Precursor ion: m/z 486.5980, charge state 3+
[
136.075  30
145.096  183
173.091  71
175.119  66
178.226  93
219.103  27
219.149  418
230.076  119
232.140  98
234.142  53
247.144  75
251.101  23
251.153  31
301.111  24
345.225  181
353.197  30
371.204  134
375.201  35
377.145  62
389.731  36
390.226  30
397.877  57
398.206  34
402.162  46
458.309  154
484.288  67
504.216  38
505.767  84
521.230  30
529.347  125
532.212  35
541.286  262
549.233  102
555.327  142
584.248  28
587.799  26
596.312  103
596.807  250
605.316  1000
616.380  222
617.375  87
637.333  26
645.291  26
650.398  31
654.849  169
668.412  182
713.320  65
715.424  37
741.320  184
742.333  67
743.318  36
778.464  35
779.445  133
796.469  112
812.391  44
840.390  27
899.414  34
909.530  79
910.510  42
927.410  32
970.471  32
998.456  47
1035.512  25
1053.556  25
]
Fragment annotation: a2 145.096 | b2 173.091 | y2 234.142 | y3-H2O 353.197 | y3 371.204 | int(NFL) 375.201 | int(DNF) 377.145 | y7-H2O^2+ 389.731 | y7-NH3^2+ 390.226 | b4 402.162 | y4 484.288 | b5-NH3 532.212 | b5 549.233 | y5 555.327 | b6-NH3 645.291 | y6-H2O 650.398 | y6 668.412 | y7-H2O 778.464 | y7-NH3 779.445 | y7 796.469
Top hit: TADNFLQLALHSK
Probability: 99%
Molecular formula: C65H104N18O20 | Precursor mass error: +3.2 ppm | Share of listed intensity explained: 25% | Cleavages seen: 9 of 12 | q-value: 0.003 | Neutral mass: 1456.772 Da

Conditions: organism=Pyropia haitanensis. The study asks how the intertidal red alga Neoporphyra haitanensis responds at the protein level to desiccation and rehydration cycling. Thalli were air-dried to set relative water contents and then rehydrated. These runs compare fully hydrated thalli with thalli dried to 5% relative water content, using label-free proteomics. Sample conditions: material: thalli; treatment: desiccation to 5% relative water content. The proteins underwent trypsin digestion. Mass spectrometer: Orbitrap Fusion Lumos. Fragmentation method: HCD.